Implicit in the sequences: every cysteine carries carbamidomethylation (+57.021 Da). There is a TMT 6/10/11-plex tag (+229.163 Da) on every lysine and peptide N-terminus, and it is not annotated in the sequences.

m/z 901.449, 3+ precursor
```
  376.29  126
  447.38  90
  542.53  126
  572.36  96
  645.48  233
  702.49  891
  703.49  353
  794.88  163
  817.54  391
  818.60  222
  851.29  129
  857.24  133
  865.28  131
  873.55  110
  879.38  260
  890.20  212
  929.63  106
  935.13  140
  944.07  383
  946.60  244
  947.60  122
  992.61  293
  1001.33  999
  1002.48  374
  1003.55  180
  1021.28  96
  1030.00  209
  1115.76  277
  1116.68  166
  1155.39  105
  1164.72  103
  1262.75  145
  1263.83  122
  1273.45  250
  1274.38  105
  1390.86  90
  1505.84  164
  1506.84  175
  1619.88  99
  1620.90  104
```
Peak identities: 376.29 (y1 +K), 447.38 (y2 +A), 645.48 (y4 +PT), 702.49 (y5 +G), 817.54 (y6 +D), 946.60 (y7 +E), 542.53 (y8(2+) +H), 794.88 (y12(2+)), 851.29 (y13(2+) +I), 572.36 (b3 +DQV), 873.55 (b6 +TAQ(deam)), 1262.75 (b9 +EIF), 1390.86 (b10 +Q), 1505.84 (b11 +D), 1619.88 (b12 +N), 879.38 (b13(2+) +H), 1001.33 (b15(2+) +ED), 929.63 (y7-17), 1115.76 (y18(2+) or b8), 703.49 (y5 13C), 818.60 (y6 13C), 947.60 (y7 13C), 1263.83 (b9 13C), 1506.84 (b11 13C), 1620.90 (b12 13C)
Peptide call: DQVTAQ(deam)EIFQDNHEDGPTAK, 85% or DQ(deam)VTAQEIFQDNHEDGPTAK, 10%
The peaks do not settle the modification site.
Molecular formula: C110[13C]8H182N28[15N]2O42; Calculated monoisotopic mass: 2701.3237 Da; Explained intensity: 67%; Cleavages seen: 14 of 19; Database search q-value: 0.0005; Species: Homo sapiens

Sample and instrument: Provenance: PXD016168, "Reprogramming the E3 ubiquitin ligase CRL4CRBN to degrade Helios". The sample was obtained from Homo sapiens. Recorded for this sample: run type: fraction series; strain: Jurkat; material: cells; health: T-cell acute lymphoblastic leukemia cell line; time: 4 hours; tmt channels: vehicle (DMSO) x3, ALV1 1 µM, ALV2 1 µM; fraction: 18. The sample was digested using trypsin. Acquired on Orbitrap Fusion Lumos with CID. Fragment tolerance: 0.5 m/z.